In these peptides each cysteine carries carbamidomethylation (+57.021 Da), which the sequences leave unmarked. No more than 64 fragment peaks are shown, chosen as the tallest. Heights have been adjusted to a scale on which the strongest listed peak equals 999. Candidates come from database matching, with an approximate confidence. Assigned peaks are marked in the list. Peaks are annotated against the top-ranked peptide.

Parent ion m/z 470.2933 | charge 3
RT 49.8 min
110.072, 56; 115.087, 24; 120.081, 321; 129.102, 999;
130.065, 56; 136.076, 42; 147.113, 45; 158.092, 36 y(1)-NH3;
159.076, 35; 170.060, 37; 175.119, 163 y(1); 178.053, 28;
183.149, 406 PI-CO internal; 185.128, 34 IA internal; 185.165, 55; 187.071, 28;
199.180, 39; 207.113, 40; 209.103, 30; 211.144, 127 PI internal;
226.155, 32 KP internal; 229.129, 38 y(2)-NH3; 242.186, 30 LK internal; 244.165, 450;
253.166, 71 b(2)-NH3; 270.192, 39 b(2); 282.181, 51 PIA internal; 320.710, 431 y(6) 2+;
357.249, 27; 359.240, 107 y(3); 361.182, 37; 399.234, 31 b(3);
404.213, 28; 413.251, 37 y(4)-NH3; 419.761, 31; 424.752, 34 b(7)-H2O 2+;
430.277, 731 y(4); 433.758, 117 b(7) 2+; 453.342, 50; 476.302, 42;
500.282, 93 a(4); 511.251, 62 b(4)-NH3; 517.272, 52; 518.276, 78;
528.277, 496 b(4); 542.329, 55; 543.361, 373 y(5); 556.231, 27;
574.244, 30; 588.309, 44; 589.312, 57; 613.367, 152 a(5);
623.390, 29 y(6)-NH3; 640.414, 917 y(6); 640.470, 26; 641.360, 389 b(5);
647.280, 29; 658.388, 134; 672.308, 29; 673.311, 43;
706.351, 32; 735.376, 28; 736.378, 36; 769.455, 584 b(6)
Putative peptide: LREELKPIALAR
Confidence in the match: 0.99
Chemical formula: C63H113N19O17 | Explained intensity: 64% | Backbone bonds with an ion: 9 of 11 | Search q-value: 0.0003 | Measured neutral mass: 1407.858 Da

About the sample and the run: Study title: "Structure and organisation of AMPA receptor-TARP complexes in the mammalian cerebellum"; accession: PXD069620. The sample material stems from Sus scrofa domesticus. Native AMPA receptor complexes were purified from pig cerebellar synaptosomes with a GluA4-selective nanobody and analysed by label-free semi-quantitative proteomics to define core subunit and auxiliary subunit (TARP) composition. Triplicate purifications compared digitonin solubilisation, solubilisation with LMNG, and digitonin solubilisation after immunodepletion of GluA2. Proteins were proteolysed with trypsin. MS/MS on Q Exactive Plus, fragmentation by HCD.